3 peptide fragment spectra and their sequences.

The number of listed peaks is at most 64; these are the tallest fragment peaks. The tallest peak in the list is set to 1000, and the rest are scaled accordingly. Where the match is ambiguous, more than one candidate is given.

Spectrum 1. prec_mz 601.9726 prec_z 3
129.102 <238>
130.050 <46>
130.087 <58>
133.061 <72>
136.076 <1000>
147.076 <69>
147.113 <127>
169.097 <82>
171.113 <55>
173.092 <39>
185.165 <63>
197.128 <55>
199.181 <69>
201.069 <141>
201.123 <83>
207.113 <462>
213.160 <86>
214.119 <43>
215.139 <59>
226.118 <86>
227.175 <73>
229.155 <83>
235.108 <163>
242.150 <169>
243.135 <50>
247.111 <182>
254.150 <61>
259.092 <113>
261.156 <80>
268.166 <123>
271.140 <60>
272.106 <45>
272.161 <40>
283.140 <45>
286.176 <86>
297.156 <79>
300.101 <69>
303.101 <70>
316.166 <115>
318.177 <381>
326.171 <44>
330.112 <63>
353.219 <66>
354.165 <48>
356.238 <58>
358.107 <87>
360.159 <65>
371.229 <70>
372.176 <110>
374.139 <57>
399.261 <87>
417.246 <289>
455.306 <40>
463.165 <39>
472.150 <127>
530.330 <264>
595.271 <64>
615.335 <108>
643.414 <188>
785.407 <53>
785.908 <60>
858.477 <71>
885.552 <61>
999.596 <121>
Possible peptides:
- YAC[Nethylmaleimide]ENVNK[GG]LLVGNK - 99%
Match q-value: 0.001
Labelled peaks: [(129.102, "y1-H2O"), (130.087, "y1-NH3"), (136.076, "imm(Y)"), (147.113, "y1"), (185.165, "int(LV-CO)"), (199.181, "int(LL-CO)"), (207.113, "a2"), (213.160, "int(LV)"), (214.119, "int(NV)"), (227.175, "int(LL)"), (235.108, "b2"), (261.156, "y2"), (271.140, "int(VGN)"), (272.106, "int(AC[Nethylmaleimide]-CO)"), (300.101, "int(AC[Nethylmaleimide])"), (318.177, "y3"), (330.112, "int(C[Nethylmaleimide]E-CO)"), (358.107, "int(C[Nethylmaleimide]E)"), (417.246, "y4"), (463.165, "b3"), (472.150, "int(C[Nethylmaleimide]EN)"), (530.330, "y5"), (643.414, "y6"), (785.407, "y12++"), (785.908, "y12++ iso1"), (885.552, "y7"), (999.596, "y8")]

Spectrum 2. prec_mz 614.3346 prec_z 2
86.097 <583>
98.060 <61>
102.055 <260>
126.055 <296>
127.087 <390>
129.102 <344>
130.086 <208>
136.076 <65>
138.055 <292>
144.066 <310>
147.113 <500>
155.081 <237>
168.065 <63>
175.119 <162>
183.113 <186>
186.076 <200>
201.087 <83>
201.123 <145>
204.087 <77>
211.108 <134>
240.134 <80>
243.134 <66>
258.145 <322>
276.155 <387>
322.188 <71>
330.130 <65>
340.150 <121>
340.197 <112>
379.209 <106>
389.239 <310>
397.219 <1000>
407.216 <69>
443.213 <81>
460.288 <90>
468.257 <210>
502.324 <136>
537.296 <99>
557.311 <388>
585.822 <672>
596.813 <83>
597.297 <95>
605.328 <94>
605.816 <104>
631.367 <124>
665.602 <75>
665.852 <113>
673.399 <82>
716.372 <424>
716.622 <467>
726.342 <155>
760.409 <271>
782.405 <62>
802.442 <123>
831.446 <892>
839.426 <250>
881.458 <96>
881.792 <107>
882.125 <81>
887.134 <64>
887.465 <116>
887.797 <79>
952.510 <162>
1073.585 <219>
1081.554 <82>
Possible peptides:
- GPK[GG]AEEILEK - 99%
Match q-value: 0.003
Labelled peaks: [(86.097, "imm(L/I)"), (102.055, "imm(E)"), (127.087, "a2"), (129.102, "y1-H2O"), (130.086, "y1-NH3"), (147.113, "y1"), (155.081, "b2"), (201.087, "int(AE)"), (243.134, "int(EI)"), (258.145, "y2-H2O"), (276.155, "y2"), (330.130, "int(AEE)"), (340.197, "int(PK[GG])"), (379.209, "b3-H2O"), (389.239, "y3"), (397.219, "b3"), (443.213, "int(AEEI)"), (468.257, "b4"), (502.324, "y4"), (537.296, "y8++"), (585.822, "y9++"), (597.297, "b5"), (605.328, "precursor-H2O++"), (605.816, "precursor-NH3++"), (631.367, "y5"), (726.342, "b6"), (760.409, "y6"), (782.405, "int(PK[GG]AEEI)"), (831.446, "y7"), (839.426, "b7"), (952.510, "b8"), (1073.585, "y8"), (1081.554, "b9")]

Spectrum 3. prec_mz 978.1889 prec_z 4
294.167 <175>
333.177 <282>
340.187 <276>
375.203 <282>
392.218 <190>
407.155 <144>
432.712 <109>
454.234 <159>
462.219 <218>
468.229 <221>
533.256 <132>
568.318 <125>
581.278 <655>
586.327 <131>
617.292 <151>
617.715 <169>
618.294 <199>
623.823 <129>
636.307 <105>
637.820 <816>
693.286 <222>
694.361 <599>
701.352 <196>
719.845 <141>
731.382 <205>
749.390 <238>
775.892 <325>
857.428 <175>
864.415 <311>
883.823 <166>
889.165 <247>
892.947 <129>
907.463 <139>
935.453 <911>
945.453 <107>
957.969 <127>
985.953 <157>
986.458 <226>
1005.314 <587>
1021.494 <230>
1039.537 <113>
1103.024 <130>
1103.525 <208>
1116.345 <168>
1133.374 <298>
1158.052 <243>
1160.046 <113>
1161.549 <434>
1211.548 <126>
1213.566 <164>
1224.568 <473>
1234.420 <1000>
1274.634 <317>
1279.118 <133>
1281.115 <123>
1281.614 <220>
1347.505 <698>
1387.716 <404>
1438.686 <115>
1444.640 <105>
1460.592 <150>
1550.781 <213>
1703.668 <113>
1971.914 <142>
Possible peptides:
- RHPYFYAPELLYYANKYNGVFQEC[Nethylmaleimide]C[Nethylmaleimide]QAEDK - 90%
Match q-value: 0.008
Labelled peaks: [(294.167, "b2"), (340.187, "int(PEL)"), (375.203, "int(VFQ)"), (432.712, "b6++"), (462.219, "y4"), (468.229, "b7++"), (581.278, "b9++"), (637.820, "b10++"), (694.361, "b11++"), (701.352, "b5"), (775.892, "b12++"), (857.428, "b13++"), (864.415, "b6"), (892.947, "b14++"), (907.463, "a7"), (935.453, "b7"), (1161.549, "b9"), (1274.634, "b10"), (1387.716, "b11"), (1550.781, "b12"), (1703.668, "y13-NH3")]

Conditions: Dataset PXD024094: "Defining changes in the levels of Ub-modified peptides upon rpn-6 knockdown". Biological source: Caenorhabditis elegans. Study of how proteasome loss changes ubiquitinated peptides in young adult Caenorhabditis elegans. Day-5 adult worms were fed control vector RNAi or rpn-6 RNAi, and diGly-modified peptides were enriched and quantified label-free. Proteins were digested with trypsin. Instrument used: Q Exactive HF. Fragmentation used: HCD.